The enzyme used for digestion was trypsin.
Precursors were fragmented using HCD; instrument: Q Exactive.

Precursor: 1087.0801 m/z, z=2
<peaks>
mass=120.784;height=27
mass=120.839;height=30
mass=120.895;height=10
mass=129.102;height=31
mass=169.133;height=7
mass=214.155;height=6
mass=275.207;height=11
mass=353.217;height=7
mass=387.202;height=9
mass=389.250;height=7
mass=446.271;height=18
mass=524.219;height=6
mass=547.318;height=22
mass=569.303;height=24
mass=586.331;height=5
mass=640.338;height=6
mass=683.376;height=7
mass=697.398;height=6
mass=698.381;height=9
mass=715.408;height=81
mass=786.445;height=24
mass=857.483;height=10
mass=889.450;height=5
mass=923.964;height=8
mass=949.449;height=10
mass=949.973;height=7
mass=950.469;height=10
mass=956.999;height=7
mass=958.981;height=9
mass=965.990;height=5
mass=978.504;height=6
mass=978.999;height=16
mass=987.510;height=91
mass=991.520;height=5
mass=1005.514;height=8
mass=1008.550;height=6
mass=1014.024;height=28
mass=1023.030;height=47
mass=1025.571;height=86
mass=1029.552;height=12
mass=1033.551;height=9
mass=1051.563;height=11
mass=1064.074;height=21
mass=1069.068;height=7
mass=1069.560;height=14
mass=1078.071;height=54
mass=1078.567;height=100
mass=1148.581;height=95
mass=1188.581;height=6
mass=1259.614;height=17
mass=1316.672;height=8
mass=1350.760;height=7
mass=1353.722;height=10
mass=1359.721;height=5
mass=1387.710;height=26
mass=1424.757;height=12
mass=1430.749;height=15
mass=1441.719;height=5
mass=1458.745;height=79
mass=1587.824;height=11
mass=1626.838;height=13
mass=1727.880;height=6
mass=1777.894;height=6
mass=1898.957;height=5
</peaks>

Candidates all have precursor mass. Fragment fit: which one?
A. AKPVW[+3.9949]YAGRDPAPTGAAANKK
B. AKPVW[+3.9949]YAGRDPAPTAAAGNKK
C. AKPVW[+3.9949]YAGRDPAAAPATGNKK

AKPVW[+3.9949]YAGRDPAAAPATGNKK, labeled C. For the b and y ions, the match counts are 18 for A, 20 for B and 26 for C.

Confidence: high
Explained peaks: 275.21 y(2), 389.25 y(3), 446.27 y(4), 547.32 y(5), 715.41 y(7), 786.45 y(8), 857.48 y(9), 1025.57 y(11), 1353.72 y(14), 1424.76 y(15), 1587.82 y(16), 1777.89 y(17), 889.45 y(17)++, 987.51 y(19)++, 1051.56 y(20)++, 586.33 b(5), 1033.55 b(9), 1148.58 b(10), 1316.67 b(12), 1387.71 b(13), 1458.75 b(14), 1626.84 b(16), 1727.88 b(17), 1898.96 b(19), 949.97 b(19)++, 1014.02 b(20)++, 129.10 y(1)-H2O, 697.40 y(7)-H2O, 698.38 y(7)-NH3, 1008.55 y(11)-NH3, 640.34 y(13)-NH3++, 978.50 y(19)-H2O++, 979.00 y(19)-NH3++, 569.30 b(5)-NH3, 1441.72 b(14)-NH3, 1005.51 b(20)-NH3++, 1359.72 a(13), 1430.75 a(14), 1078.07 precursor-H2O++, 1078.57 precursor-NH3++, 387.20 int. PVW[+3.9949], 950.47 b(19)++ iso1